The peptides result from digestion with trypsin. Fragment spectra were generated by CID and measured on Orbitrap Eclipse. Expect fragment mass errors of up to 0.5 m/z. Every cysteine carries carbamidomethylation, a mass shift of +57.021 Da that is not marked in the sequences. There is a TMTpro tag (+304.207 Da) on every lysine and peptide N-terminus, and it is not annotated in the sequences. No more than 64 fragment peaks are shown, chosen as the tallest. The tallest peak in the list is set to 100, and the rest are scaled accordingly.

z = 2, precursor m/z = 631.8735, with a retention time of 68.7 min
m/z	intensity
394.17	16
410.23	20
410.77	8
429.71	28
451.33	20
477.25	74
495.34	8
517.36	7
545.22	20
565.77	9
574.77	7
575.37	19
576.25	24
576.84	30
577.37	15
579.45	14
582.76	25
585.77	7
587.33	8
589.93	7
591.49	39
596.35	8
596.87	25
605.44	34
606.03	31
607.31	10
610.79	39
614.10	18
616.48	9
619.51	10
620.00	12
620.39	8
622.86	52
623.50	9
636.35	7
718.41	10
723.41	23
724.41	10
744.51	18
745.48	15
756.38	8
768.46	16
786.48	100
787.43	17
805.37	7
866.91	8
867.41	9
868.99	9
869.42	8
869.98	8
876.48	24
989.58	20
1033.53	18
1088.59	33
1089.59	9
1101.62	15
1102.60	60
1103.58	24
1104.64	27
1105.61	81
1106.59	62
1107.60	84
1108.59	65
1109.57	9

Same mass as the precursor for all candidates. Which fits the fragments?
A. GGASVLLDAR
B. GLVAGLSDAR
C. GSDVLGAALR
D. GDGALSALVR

Which one? D, GDGALSALVR.

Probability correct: 99%
Interpreted peaks:
* 545.22 = y5
* 786.48 = y8
* 451.33 = y9++
* 477.25 = b2
* 605.44 = b4
* 718.41 = b5
* 805.37 = b6
* 876.48 = b7
* 989.58 = b8
* 1088.59 = b9
* 768.46 = y8-H2O
* 587.33 = b4-H2O
* 622.86 = p-H2O++
* 1089.59 = b9 isotope